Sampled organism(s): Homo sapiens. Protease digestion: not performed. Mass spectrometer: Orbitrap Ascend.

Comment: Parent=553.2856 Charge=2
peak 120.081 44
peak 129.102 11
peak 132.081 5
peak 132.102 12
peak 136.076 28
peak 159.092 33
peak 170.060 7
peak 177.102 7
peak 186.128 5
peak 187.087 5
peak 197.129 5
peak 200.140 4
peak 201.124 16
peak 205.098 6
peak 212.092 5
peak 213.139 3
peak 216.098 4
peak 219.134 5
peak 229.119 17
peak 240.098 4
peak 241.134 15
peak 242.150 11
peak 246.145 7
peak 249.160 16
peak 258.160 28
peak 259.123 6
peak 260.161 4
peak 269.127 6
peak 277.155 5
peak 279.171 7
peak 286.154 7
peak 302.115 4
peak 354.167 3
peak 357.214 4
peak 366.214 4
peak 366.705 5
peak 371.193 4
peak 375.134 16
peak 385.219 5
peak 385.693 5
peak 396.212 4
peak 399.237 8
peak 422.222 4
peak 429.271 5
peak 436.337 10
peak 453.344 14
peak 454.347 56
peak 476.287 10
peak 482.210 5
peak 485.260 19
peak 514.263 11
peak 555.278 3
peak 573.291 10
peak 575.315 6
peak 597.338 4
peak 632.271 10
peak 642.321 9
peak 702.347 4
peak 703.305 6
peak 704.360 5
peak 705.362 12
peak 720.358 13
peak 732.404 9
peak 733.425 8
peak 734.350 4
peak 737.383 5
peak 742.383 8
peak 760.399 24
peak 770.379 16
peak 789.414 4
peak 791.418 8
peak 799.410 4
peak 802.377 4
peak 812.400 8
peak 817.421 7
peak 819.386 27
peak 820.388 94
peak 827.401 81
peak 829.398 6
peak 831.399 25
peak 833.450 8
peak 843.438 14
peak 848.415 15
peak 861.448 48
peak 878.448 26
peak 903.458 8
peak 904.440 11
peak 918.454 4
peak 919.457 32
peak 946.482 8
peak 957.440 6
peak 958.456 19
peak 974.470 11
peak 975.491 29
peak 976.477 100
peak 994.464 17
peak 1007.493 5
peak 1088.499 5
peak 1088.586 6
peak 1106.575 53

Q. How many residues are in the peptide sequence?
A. A total of 9 residues.

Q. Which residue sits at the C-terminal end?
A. Leucine or isoleucine [L/I].

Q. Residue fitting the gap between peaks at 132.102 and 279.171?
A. Taking the difference yields 147.069, in agreement with phenylalanine (F), residue mass 147.068.

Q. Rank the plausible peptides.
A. REVEQQGFL - 0.99

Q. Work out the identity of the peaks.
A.
  827.401 b7
  120.081 immonium F
  770.379 b6
  132.102 y1
  974.470 b8
  514.263 b4
  642.321 b5
  742.383 a6
  279.171 y2
  286.154 b2
  269.127 b2-NH3
  957.440 b8-NH3
  385.219 b3
  385.693 b6 2+
  799.410 a7
Looks chimeric with: WVDEERASL, 2+, precursor 552.77. Ions: y2 219.134, y5 575.315, y6 704.360, y7 819.386, y8 918.454